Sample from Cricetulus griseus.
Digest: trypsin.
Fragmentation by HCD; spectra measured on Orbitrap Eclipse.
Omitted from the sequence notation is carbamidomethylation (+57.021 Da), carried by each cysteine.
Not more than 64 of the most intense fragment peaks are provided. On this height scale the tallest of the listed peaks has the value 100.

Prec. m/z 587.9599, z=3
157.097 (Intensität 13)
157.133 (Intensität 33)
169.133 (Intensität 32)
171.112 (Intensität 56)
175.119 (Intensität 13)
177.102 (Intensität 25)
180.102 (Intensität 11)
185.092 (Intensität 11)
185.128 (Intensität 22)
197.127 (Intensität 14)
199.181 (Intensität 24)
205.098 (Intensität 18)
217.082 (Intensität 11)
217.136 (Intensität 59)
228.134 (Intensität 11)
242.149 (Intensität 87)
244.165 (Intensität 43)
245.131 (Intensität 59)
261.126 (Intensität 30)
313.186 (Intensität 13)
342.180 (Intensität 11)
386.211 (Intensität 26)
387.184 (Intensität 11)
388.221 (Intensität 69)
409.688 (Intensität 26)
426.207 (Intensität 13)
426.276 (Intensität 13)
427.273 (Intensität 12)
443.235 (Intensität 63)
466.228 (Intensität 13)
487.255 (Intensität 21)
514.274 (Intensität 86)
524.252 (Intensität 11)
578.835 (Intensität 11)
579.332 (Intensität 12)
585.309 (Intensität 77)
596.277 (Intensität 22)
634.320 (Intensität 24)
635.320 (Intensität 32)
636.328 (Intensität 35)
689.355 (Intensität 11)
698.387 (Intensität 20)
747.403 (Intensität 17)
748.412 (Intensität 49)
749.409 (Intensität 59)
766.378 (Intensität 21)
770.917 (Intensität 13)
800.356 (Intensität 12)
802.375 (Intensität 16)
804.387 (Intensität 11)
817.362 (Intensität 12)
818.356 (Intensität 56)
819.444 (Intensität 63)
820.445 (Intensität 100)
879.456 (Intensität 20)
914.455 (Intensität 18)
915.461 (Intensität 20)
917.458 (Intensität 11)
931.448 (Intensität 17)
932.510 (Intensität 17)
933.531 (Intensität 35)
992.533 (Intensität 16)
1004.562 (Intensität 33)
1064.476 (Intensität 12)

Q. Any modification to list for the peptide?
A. Nope.

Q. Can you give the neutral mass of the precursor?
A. 1760.858 Da, found by subtracting 1.00728 from the m/z and multiplying the difference by 3.

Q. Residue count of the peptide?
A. A total of 17 residues.

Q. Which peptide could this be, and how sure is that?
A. GFLNSSELSELAAGPNR, confident

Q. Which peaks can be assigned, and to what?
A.
514.274  y5
585.309  y6
443.235  y4
386.211  y3
177.102  a2
698.387  y7
915.461  y9 13C
914.455  y9
205.098  b2
313.186  LAAG internal
426.207  y4-NH3
175.119  y1
1064.476  b10

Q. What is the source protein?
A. Elongation factor Ts, mitochondrial (Tsfm, G3HW62), residues 161 to 177.